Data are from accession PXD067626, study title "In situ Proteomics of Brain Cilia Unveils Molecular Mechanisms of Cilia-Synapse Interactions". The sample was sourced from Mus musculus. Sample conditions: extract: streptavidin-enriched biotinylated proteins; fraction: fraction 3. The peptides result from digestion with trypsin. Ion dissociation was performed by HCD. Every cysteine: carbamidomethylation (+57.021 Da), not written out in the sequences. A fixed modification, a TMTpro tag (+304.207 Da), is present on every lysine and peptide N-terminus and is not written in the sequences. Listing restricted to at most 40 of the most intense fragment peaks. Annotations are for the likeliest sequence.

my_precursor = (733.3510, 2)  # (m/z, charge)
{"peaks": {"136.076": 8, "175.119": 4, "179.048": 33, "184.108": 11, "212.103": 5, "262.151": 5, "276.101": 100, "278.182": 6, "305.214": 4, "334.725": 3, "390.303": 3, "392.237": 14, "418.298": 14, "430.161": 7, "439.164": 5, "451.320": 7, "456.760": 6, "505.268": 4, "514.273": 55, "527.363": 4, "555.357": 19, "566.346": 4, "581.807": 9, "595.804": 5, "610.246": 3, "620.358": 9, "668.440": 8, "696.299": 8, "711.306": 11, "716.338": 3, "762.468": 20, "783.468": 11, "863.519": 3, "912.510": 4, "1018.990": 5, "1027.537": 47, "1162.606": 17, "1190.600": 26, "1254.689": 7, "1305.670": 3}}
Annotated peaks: 179.048 y1 +C, 276.101 y2 +P, 439.164 y3 +Y, 418.298 b1 +L, 555.357 b2 +H, 668.440 b3 +L, 783.468 b4 +D, 392.237 b4 2+, 912.510 b5 +E, 456.760 b5 2+, 1027.537 b6 +D, 514.273 b6 2+, 1190.600 b7 +Y, 595.804 b7 2+, 505.268 b6-H2O 2+, 390.303 a1, 527.363 a2, 1162.606 a7, 136.076 immonium Y, 305.214 tag ion
Call: LHLDEDYPC (prob. 0.99)
PTMs: only the fixed ones
Elemental formula: C58[13C]7H97N13[15N]2O21S
Theoretical neutral mass: 1464.6880 Da
Intensity explained: 74%
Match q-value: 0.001
Neutral mass: 1464.687 Da
Specificity: one end was not made by the enzyme
Order not shown by the fragments: none